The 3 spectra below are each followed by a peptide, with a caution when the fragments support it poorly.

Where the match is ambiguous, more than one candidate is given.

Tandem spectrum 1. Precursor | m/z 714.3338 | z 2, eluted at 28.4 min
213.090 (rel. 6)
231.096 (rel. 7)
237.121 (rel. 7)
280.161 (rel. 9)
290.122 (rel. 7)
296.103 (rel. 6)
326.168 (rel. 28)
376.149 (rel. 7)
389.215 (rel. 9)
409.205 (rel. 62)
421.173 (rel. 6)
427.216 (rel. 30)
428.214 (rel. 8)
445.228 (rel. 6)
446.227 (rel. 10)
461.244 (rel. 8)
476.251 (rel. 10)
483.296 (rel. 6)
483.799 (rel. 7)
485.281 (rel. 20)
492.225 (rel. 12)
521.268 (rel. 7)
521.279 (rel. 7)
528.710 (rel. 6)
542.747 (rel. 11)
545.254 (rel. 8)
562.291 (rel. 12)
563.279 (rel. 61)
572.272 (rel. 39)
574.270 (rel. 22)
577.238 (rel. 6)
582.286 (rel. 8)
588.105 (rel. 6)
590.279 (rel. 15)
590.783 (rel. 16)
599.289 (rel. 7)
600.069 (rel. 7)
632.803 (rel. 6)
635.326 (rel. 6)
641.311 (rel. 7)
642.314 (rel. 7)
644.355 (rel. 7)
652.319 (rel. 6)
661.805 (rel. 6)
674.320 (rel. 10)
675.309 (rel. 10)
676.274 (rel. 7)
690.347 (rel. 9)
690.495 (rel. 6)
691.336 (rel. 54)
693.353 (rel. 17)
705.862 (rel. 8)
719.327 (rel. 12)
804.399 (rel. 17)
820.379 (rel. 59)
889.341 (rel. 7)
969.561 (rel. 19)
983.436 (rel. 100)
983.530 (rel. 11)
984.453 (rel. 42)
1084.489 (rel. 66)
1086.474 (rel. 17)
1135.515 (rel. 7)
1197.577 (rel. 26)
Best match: ETLTYEQSSVDR
Chance of being right: 99%
Fragment ions: {"389.215": "y3 +VDR", "476.251": "y4 +S", "563.279": "y5 +S", "691.336": "y6 +Q", "820.379": "y7 +E", "983.436": "y8 +Y", "492.225": "y8 2+", "1084.489": "y9 +T", "542.747": "y9 2+", "1197.577": "y10 +L", "599.289": "y10 2+", "231.096": "b2 +ET", "445.228": "b4 +LT", "674.320": "y6-NH3", "590.783": "y10-NH3 2+", "213.090": "b2-H2O", "326.168": "b3-H2O", "427.216": "b4-H2O", "590.279": "b5-H2O", "719.327": "b6-H2O", "421.173": "int(YEQ)"}

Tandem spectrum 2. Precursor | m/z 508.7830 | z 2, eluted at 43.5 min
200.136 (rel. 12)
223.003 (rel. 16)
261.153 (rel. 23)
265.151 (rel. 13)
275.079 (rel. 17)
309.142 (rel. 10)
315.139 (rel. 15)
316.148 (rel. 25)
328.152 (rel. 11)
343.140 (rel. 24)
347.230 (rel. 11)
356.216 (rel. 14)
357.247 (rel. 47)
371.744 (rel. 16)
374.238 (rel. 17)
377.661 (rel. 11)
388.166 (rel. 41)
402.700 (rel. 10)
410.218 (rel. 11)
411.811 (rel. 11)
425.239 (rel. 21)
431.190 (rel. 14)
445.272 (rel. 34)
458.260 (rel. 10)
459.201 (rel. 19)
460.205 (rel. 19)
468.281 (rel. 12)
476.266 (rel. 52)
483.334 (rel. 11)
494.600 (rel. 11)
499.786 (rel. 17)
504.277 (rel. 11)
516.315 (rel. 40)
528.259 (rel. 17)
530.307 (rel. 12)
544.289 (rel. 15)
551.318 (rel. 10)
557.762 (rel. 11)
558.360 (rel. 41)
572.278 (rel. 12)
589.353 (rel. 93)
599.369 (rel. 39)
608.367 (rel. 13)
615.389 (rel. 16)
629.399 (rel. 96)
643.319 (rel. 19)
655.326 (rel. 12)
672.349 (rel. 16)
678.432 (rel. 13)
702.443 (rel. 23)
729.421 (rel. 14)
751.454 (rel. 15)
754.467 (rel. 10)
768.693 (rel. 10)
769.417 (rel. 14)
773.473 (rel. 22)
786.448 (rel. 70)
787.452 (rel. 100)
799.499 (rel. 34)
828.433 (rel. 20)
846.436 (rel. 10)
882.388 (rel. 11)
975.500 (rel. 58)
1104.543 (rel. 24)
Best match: [Carbamidomethyl]-C[Carbamidomethyl]GLALALNK
Chance of being right: 90%
Fragment ions: {"261.153": "y2 +NK", "374.238": "y3 +L", "445.272": "y4 +A", "558.360": "y5 +L", "629.399": "y6 +A", "371.744": "y7 2+ +L", "799.499": "y8 +G", "275.079": "b2 +[Carbamidomethyl]-C[Carbamidomethyl]G", "388.166": "b3 +L", "459.201": "b4 +A", "572.278": "b5 +L", "643.319": "b6 +A", "544.289": "a5"}

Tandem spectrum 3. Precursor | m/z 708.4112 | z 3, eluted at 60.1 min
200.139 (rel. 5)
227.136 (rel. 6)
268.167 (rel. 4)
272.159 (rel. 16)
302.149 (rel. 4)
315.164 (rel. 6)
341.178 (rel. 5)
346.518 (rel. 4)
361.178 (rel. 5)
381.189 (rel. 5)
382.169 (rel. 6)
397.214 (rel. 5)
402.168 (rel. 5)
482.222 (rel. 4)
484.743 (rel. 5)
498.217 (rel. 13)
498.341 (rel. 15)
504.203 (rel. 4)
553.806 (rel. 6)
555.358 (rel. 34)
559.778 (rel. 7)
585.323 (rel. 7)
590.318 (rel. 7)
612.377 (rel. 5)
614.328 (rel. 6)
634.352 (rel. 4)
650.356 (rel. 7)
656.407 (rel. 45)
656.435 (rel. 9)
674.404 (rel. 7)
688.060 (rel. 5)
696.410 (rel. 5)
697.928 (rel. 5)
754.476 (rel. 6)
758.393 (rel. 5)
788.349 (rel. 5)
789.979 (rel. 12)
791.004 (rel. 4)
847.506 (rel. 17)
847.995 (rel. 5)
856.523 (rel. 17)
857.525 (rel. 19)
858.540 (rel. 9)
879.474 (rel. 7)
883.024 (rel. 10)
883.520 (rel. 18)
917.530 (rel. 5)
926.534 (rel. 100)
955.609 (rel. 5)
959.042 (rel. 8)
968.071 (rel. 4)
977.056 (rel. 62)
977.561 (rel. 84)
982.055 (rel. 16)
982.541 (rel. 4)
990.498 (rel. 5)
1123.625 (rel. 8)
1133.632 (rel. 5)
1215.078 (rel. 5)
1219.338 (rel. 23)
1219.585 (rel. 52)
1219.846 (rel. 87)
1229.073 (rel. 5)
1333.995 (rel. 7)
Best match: [Carbamidomethyl]-LTSADALRPSVVSITGPLIR
Chance of being right: 75%
Fragment ions: {"498.341": "y4", "555.358": "y5 +G", "656.407": "y6 +T", "856.523": "y8 +SI", "955.609": "y9 +V", "697.928": "y13 2+", "754.476": "y14 2+ +L", "789.979": "y15 2+ +A", "847.506": "y16 2+ +D", "883.024": "y17 2+ +A", "926.534": "y18 2+ +S", "977.056": "y19 2+ +T", "272.159": "b2 +[Carbamidomethyl]-LT", "982.541": "b9", "634.352": "b12 2+ +SVV", "917.530": "y18-H2O 2+", "968.071": "y19-H2O 2+", "341.178": "b3-H2O", "268.167": "int(GPL)", "857.525": "y8 13C", "883.520": "y17 2+ 13C", "977.561": "y19 2+ 13C"}

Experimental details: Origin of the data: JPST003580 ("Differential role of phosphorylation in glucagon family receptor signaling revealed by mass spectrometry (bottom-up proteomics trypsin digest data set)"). Source species: Homo sapiens. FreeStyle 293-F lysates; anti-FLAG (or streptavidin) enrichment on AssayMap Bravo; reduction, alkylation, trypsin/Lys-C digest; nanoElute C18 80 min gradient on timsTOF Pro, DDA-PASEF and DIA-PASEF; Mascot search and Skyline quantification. Recorded for this sample: strain: FreeStyle 293-F; material: cells; treatment: biotinylated GCGR agonist; dose: 1 µM; time: 10 min. Peptides were produced with trypsin as the protease.